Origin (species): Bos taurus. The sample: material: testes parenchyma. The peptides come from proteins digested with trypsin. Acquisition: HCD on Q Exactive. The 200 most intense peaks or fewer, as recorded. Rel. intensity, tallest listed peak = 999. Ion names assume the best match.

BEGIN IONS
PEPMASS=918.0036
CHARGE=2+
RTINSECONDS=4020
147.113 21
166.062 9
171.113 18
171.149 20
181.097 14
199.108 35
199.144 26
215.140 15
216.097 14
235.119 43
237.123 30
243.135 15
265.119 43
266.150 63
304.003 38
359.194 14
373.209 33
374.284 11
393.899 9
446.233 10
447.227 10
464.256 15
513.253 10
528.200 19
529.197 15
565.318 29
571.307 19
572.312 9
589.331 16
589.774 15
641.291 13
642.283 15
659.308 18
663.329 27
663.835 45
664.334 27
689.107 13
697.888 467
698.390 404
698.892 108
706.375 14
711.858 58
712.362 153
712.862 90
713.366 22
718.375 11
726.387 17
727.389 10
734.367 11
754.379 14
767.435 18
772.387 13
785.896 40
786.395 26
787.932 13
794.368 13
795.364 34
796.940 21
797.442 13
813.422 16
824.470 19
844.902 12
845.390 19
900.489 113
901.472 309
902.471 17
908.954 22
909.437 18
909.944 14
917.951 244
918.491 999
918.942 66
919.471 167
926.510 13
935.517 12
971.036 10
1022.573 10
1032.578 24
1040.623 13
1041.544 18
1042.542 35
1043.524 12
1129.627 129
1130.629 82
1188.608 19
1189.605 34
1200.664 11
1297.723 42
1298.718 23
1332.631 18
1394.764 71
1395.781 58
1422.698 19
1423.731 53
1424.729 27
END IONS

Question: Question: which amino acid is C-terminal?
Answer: Lysine (K).

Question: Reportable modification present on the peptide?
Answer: No, none.

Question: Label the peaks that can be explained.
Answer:
697.888 y14++
698.390 y14++ isotope
1129.627 y11
900.489 b9
698.892 y14++ 2nd isotope
1130.629 y11 isotope
1394.764 y14
266.150 int(PPA)
1297.723 y13
373.209 y3
565.318 y11++
1032.578 y10
1298.718 y13 isotope
147.113 y1
796.940 y16++
571.307 y5
767.435 y7
243.135 b2
215.140 a2
706.375 b7
797.442 y16++ isotope
787.932 y16-H2O++
935.517 y9
1200.664 y12
572.312 y5 isotope

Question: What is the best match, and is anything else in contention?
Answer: ELPTPPAPPPAPVPTPEK
Est. probability: 99%

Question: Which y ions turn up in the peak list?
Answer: y1, y3, y5, y7, y9, y10, y11, y12, y13, y14 and y16.